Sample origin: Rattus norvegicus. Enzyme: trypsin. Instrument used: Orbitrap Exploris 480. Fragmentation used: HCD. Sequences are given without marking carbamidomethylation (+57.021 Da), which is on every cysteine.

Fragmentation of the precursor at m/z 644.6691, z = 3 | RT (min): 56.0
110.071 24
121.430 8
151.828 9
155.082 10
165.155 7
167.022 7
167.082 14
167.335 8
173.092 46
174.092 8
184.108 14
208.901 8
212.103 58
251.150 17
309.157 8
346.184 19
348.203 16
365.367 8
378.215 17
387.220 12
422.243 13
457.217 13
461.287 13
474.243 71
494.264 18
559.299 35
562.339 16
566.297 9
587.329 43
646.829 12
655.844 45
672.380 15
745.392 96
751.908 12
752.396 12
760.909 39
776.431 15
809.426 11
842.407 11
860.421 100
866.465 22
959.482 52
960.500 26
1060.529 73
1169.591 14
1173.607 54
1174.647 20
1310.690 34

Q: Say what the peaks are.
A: 346.184 y3 +NGR | 474.243 y4 +Q | 587.329 y5 +L | 745.392 y7 +TG | 860.421 y8 +D | 959.482 y9 +V | 1060.529 y10 +T | 1173.607 y11 +L | 1310.690 y12 +H | 655.844 y12²⁺ | 760.909 y14²⁺ +PI | 866.465 y16²⁺ +PN | 457.217 y4-NH3 | 842.407 y8-H2O | 646.829 y12-H2O²⁺ | 751.908 y14-H2O²⁺ | 752.396 y14-NH3²⁺ | 809.426 y15-NH3²⁺ | 1169.591 b11-H2O | 173.092 a2 | 184.108 internal PN-CO | 212.103 internal PN | 251.150 internal IH | 309.157 internal PNP | 348.203 internal PIH | 422.243 internal PNPI | 461.287 internal PIHL | 559.299 internal PNPIH | 562.339 internal PIHLT | 672.380 internal PNPIHL | 110.071 Imm-H

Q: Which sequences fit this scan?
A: {"EAPNPIHLTVDTGLQNGR": "99%"}

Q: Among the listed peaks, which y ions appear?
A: y3, y4, y5, y7, y8, y9, y10, y11, y12, y14 and y16.

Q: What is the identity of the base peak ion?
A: m/z 860.421 is identified as y8, representing the last 8 residues (DTGLQNGR), charge 1+.